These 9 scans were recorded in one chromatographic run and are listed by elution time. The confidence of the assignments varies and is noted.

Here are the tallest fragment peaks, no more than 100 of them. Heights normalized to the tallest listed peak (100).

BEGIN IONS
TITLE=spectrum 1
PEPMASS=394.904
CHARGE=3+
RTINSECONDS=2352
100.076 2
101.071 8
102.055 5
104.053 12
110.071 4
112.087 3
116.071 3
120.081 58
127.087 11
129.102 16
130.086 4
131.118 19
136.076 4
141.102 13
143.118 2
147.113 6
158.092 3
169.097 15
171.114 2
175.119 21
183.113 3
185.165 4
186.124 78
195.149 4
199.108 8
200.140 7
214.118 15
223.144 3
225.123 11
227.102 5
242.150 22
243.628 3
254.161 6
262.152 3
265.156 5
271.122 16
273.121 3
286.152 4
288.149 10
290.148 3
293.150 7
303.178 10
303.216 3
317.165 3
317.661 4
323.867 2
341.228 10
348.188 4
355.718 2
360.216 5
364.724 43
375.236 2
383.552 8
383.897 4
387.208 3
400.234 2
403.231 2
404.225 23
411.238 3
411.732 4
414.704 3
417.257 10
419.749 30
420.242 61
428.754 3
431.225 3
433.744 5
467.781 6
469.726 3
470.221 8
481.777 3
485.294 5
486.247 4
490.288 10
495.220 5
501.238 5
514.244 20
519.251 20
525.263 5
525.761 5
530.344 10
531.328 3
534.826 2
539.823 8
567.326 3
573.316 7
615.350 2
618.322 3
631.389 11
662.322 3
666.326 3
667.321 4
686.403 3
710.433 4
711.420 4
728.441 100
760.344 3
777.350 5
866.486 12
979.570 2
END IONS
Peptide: NVIQPTINKR
P(correct): 99%
Modified residues: none
Matched intensity: 46%
Bonds covered: 9 of 9
Organism: Bacteroides intestinalis
Order not shown by the fragments: none
Identified fragments:
y(1)+	175.119
y(2)+	303.216
y(3)+	417.257
y(4)+	530.344
y(5)+	631.389
y(6)+	728.441
y(6)++	364.724
y(7)++	428.754
y(8)++	485.294
y(8)+++	323.867
y(9)++	534.826
b(2)+	214.118
y(1)-NH3+	158.092
y(3)-NH3+	400.234
y(6)-H2O+	710.433
y(6)-NH3+	711.420
y(6)-H2O++	355.718
y(7)-H2O++	419.749
y(7)-NH3++	420.242
a(2)+	186.124
internal PT-CO	171.114
internal PT	199.108
internal IQ	242.150
imm. Q	101.071
imm. R-NH3	112.087

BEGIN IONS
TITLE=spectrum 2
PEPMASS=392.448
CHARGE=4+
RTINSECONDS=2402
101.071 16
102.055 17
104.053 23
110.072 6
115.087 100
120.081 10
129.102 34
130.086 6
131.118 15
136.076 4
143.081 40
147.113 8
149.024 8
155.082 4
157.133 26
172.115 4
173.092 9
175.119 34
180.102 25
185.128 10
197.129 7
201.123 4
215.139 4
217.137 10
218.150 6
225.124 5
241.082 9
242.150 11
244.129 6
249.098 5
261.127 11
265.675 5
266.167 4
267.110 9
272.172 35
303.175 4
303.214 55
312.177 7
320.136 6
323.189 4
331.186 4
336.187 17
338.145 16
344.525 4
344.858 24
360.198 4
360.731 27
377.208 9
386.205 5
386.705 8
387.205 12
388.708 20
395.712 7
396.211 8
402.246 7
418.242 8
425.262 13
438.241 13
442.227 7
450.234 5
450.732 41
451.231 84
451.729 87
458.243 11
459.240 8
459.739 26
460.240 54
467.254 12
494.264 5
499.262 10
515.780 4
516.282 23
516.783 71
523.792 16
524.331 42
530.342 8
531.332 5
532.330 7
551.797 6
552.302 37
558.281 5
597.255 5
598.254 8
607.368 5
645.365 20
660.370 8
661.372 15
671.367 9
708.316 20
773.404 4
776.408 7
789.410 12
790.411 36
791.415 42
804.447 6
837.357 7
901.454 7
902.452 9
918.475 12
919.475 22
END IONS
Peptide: EHAPQEVMDKVQR
P(correct): 90%
Modified residues: none
Matched intensity: 14%
Bonds covered: 9 of 12
Order not shown by the fragments: E1-H2, P4-E6
Identified fragments:
y(1)+	175.119
y(2)+	303.175
y(3)+	402.246
y(4)+	530.342
y(4)++	265.675
y(5)+	645.365
y(5)++	323.189
y(6)+	776.408
y(6)++	388.708
y(7)++	438.241
b(2)+	267.110
b(3)+	338.145
y(9)-NH3++	558.281
b(2)-H2O+	249.098
b(3)-H2O+	320.136
a(1)+	102.055
imm. Q	101.071
imm. M	104.053
imm. H	110.072

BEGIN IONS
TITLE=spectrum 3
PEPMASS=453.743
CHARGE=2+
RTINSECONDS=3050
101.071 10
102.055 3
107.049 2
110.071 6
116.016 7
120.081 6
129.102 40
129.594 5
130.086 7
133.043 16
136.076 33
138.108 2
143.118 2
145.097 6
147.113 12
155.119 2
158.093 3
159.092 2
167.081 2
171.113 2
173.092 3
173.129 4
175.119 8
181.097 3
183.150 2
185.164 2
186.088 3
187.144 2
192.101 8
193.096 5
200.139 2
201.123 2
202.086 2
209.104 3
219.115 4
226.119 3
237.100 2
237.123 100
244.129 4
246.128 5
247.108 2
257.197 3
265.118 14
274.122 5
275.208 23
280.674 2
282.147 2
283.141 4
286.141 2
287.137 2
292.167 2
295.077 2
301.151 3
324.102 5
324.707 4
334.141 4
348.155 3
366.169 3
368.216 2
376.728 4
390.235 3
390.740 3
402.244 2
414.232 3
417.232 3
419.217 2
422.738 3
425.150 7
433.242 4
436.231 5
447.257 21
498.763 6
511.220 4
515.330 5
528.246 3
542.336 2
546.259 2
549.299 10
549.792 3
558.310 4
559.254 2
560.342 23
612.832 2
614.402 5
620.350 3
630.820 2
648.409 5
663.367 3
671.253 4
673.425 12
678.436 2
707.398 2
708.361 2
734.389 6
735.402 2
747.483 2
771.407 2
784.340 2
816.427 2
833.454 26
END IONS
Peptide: TANALGFGR
P(correct): 60%
Identified fragments:
y(1)+	175.119
y(4)+	436.231
y(6)+	620.350
y(7)+	734.389
b(2)+	173.092
b(3)+	287.137
y(1)-NH3+	158.093
a(2)+	145.097
imm. F	120.081
Probably co-isolated: TYTYC[Carbamidomethyl]ILGDKK [z=3] - y(1)+ 147.113, b(2)+ 265.118, y(2)+ 275.208, b(3)+ 366.169, y(3)+ 390.235, y(4)+ 447.257, y(5)+ 560.342, y(6)+ 673.425, y(7)+ 833.454

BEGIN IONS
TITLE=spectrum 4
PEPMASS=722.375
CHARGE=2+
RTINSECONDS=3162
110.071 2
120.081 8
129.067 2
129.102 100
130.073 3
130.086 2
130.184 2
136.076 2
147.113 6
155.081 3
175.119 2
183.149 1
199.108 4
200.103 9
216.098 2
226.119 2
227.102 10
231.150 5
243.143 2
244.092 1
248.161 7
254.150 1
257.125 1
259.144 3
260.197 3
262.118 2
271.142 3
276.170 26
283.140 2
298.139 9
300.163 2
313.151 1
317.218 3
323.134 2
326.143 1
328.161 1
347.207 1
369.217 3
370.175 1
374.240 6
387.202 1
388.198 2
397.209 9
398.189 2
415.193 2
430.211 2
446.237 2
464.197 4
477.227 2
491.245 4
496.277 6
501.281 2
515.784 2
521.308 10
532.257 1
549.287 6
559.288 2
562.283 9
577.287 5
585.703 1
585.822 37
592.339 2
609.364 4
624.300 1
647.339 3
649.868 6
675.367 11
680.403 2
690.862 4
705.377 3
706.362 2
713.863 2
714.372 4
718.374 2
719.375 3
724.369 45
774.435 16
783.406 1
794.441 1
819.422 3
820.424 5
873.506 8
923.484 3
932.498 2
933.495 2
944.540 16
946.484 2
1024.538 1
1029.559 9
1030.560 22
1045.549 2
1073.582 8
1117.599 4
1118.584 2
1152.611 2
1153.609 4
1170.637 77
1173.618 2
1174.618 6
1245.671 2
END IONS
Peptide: AGAAGSPLTAGINDTK
P(correct): 90%
Modified residues: none
Matched intensity: 24%
Bonds covered: 12 of 15
Order not shown by the fragments: A1-G2, G11-I12, N13-D14
Identified fragments:
y(1)+	147.113
y(2)+	248.161
y(4)+	477.227
y(6)+	647.339
y(7)+	718.374
y(8)+	819.422
y(9)+	932.498
y(10)+	1029.559
y(12)+	1173.618
b(2)+	129.067
b(3)+	200.103
b(4)+	271.142
b(5)+	328.161
b(6)+	415.193
y(1)-H2O+	129.102
y(1)-NH3+	130.086
a(6)+	387.202
parent-NH3++	713.863

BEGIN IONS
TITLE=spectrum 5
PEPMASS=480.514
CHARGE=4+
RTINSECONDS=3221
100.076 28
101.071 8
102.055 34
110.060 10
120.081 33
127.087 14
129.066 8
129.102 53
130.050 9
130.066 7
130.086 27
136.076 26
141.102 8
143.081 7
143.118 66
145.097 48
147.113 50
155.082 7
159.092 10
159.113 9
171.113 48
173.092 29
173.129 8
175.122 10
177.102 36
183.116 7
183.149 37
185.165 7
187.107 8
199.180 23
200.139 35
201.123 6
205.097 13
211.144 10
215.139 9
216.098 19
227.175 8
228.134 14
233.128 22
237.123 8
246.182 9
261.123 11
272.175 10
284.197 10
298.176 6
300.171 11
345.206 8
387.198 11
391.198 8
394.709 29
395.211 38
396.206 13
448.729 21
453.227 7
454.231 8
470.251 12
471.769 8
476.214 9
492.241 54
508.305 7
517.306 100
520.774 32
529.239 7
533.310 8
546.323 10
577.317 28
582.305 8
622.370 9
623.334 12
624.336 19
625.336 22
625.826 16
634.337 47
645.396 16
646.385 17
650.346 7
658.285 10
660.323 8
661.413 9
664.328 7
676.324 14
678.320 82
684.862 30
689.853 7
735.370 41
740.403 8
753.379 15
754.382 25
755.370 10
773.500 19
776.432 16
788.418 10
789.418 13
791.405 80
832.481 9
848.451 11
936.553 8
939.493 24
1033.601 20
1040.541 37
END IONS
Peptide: TTIC[Carbamidomethyl]AEPIPYKVGDKVK
P(correct): 99%
Modified residues: carbamidomethylation on C4
Matched intensity: 22%
Bonds covered: 9 of 16
Organism: Bacteroides intestinalis
Order not shown by the fragments: T1-C4, A5-E6, P7-I8, G13-K15
Identified fragments:
y(1)+	147.113
y(2)+	246.182
y(5)+	546.323
y(6)+	645.396
y(7)+	773.500
y(8)+	936.553
y(9)+	1033.601
y(9)++	517.306
y(9)+++	345.206
y(11)++	622.370
b(4)+	476.214
y(1)-H2O+	129.102
y(1)-NH3+	130.086
y(9)-H2O++	508.305
b(3)-H2O+	298.176
b(5)-H2O+	529.239
b(6)-H2O+	658.285
imm. E	102.055
imm. Y	136.076
Probably co-isolated: ATNLTYDKWTVK [z=3] - b(2)+ 173.092, y(4)+ 533.310, b(6)+ 664.328, y(6)+ 776.432, y(7)+ 939.493, y(8)+ 1040.541

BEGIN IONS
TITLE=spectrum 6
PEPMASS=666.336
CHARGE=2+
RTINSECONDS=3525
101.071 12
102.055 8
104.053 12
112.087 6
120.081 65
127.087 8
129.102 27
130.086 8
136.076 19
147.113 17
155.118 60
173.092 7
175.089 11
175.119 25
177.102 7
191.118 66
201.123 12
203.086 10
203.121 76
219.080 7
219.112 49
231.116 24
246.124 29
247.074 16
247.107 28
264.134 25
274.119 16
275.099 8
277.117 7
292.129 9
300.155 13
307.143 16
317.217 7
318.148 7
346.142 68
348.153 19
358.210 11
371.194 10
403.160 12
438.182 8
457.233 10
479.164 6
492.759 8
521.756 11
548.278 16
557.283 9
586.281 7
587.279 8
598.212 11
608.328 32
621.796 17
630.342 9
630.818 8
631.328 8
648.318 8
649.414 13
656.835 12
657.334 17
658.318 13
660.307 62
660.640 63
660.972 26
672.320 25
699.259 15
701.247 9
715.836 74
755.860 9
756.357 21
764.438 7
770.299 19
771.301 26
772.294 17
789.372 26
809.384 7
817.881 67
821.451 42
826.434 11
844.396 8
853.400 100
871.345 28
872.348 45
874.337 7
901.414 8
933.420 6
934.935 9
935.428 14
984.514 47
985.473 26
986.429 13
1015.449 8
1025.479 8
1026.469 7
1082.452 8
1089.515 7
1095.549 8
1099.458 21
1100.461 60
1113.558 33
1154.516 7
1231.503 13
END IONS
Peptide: AFEYGDGFKGLK
P(correct): 99%
Modified residues: none
Matched intensity: 23%
Bonds covered: 7 of 11
Organism: Bacteroides intestinalis
Order not shown by the fragments: D6-K9, G10-L11
Identified fragments:
y(1)+	147.113
y(3)+	317.217
y(7)+	764.438
y(8)+	821.451
y(9)+	984.514
y(9)++	492.759
y(10)+	1113.558
y(10)++	557.283
y(11)++	630.818
b(2)+	219.112
b(3)+	348.153
b(9)+	1015.449
y(1)-H2O+	129.102
y(1)-NH3+	130.086
y(10)-H2O+	1095.549
y(10)-H2O++	548.278
a(2)+	191.118
parent-H2O++	657.334
imm. E	102.055
imm. F	120.081
imm. Y	136.076
Probably co-isolated: VMDLTATC[Carbamidomethyl]MC[Carbamidomethyl]K [z=2] - b(2)+ 231.116, y(2)+ 307.143, b(3)+ 346.142, y(3)+ 438.182, y(4)+ 598.212, y(5)+ 699.259, y(6)+ 770.299, y(7)+ 871.345, y(9)+ 1099.458

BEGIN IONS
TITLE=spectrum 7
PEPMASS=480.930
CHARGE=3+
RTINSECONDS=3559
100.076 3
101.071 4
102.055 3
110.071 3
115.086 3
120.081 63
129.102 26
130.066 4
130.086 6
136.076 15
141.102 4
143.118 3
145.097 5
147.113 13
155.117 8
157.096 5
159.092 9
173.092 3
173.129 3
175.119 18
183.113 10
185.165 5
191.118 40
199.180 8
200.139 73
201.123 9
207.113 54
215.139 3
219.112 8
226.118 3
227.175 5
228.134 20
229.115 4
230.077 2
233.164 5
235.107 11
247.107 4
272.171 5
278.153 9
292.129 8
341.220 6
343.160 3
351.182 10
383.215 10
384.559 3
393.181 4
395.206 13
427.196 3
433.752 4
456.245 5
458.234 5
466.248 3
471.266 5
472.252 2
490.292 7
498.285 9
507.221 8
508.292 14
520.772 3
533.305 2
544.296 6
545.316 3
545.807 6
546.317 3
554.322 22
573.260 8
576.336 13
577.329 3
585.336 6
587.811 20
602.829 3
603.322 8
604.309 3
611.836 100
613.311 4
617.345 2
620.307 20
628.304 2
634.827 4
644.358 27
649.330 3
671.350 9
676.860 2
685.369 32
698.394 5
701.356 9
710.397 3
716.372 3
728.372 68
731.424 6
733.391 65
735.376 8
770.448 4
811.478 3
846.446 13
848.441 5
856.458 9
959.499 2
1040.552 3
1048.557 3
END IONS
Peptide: AFDQIRDIVAHR
P(correct): 99%
Modified residues: none
Matched intensity: 30%
Bonds covered: 9 of 11
Order not shown by the fragments: D7-I8, A10-H11
Identified fragments:
y(1)+	175.119
y(3)+	383.215
y(6)+	710.397
y(7)++	433.752
y(8)++	490.292
y(9)++	554.322
y(10)++	611.836
y(11)++	685.369
b(2)+	219.112
b(8)+	959.499
y(9)-H2O++	545.316
y(9)-NH3++	545.807
y(10)-H2O++	602.829
y(10)-NH3++	603.322
y(11)-NH3++	676.860
b(9)-H2O+	1040.552
a(2)+	191.118
imm. Q	101.071
imm. H	110.071
imm. F	120.081
Probably co-isolated: SFGYIYGR [z=2] - b(2)+ 235.107, b(3)+ 292.129, y(3)+ 395.206, y(5)+ 671.350, y(6)+ 728.372

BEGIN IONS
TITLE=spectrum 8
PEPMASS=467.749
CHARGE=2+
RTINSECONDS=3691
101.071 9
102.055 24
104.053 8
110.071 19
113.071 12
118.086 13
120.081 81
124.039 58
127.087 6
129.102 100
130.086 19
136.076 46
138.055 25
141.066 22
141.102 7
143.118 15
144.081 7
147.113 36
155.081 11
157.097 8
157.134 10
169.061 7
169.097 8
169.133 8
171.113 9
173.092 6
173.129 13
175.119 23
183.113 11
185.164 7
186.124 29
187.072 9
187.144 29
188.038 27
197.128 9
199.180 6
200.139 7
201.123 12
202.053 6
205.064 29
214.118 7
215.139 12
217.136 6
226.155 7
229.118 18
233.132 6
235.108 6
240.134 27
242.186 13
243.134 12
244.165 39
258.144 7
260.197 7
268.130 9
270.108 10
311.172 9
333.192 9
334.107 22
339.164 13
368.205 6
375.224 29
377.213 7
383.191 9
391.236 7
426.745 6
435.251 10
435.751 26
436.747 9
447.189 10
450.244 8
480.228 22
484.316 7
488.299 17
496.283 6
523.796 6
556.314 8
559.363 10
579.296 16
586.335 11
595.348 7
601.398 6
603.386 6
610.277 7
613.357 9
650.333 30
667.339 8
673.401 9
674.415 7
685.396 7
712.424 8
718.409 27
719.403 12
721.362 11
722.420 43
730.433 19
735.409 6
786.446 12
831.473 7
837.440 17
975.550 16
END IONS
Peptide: GM[Oxidation]ELIKEV
P(correct): 90%
Modified residues: oxidation on M2
Matched intensity: 16%
Bonds covered: 5 of 7
Order not shown by the fragments: G1-M2, K6-E7
Identified fragments:
y(1)+	118.086
y(3)+	375.224
y(6)+	730.433
b(2)+	205.064
b(3)+	334.107
b(4)+	447.189
y(2)-H2O+	229.118
y(6)-H2O+	712.424
b(2)-CH4SO+	141.066
b(3)-CH4SO+	270.108
b(4)-CH4SO+	383.191
parent-CH4SO++	435.751
imm. E	102.055
imm. M	104.053

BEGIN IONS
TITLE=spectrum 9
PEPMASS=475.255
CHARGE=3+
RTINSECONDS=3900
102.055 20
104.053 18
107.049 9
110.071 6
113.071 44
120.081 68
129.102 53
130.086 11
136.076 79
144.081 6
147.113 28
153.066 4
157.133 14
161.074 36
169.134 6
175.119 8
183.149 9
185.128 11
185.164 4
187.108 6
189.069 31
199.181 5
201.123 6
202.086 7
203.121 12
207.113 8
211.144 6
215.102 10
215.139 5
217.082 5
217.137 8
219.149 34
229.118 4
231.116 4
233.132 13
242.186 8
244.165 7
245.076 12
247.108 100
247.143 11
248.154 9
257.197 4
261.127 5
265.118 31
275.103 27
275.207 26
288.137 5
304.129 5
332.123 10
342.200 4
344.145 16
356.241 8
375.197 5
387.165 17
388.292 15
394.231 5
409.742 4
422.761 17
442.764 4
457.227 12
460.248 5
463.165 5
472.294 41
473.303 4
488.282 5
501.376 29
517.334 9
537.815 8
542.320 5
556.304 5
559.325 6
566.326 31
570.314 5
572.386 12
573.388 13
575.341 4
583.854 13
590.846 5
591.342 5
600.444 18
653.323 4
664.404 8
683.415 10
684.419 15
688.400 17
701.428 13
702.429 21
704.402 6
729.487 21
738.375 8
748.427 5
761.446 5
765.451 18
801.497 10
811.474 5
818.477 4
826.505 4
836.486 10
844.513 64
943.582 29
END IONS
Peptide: EYGMVDEVLIKK
P(correct): 99%
Modified residues: none
Matched intensity: 43%
Bonds covered: 10 of 11
Organism: Bacteroides intestinalis
Order not shown by the fragments: E1-Y2
Identified fragments:
y(1)+	147.113
y(2)+	275.207
y(3)+	388.292
y(4)+	501.376
y(5)+	600.444
y(6)+	729.487
y(7)+	844.513
y(7)++	422.761
y(8)+	943.582
y(8)++	472.294
y(9)++	537.815
y(10)++	566.326
y(1)-H2O+	129.102
y(1)-NH3+	130.086
y(2)-H2O+	257.197
y(6)-H2O++	356.241
y(7)-H2O+	826.505
b(2)-H2O+	275.103
b(3)-H2O+	332.123
b(4)-H2O+	463.165
a(1)+	102.055
a(2)+	265.118
internal GMV	288.137
internal EVL	342.200
internal VDE	344.145
internal DEVL	457.227
imm. M	104.053
imm. Y	136.076

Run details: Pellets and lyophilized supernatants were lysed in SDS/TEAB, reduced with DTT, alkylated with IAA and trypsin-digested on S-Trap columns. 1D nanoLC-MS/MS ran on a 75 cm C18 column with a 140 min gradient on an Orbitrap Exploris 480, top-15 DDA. Digest: trypsin. Run on Orbitrap Exploris 480, fragmented with HCD.